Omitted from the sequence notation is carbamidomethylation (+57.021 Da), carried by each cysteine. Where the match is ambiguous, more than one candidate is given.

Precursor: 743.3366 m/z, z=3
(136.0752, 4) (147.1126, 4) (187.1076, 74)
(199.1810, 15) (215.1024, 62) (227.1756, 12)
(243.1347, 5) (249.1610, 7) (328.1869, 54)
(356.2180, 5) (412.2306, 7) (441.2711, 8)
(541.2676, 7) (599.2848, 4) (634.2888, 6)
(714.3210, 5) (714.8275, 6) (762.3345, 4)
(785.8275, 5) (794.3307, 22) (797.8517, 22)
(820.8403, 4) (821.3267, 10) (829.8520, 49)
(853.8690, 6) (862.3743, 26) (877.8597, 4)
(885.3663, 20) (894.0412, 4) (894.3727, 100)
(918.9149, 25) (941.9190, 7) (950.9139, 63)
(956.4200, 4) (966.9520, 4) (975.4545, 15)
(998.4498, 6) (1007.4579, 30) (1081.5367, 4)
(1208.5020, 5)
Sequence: DVLLEACCADGHRM(+15.99)ATHQK
ID confidence: 99%
Mods: oxidation on M14
Theoretical neutral mass: 2226.9932 Da
Explained intensity: 90%
Backbone bonds with an ion: 9 of 18
Species: Homo sapiens
Neutral mass: 2226.988 Da
Fragment matches: 147.1126 y1+, 187.1076 a2+, 199.1810 int LL-CO, 215.1024 b2+, 227.1756 int LL, 243.1347 int LE, 328.1869 b3+, 356.2180 int LLE, 412.2306 y3+, 441.2711 b4+, 541.2676 y9++, 714.3210 y12++, 714.8275 y12++ iso1, 762.3345 y13-CH4SO++, 794.3307 y13++, 797.8517 y14-CH4SO++, 820.8403 y14-H2O++, 829.8520 y14++, 862.3743 y15-CH4SO++, 885.3663 y15-H2O++, 894.3727 y15++, 918.9149 y16-CH4SO++, 950.9139 y16++, 975.4545 y17-CH4SO++, 998.4498 y17-H2O++, 1007.4579 y17++, 1081.5367 y9+

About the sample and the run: Organism of origin: Homo sapiens. The technique used to fragment the peptides was HCD.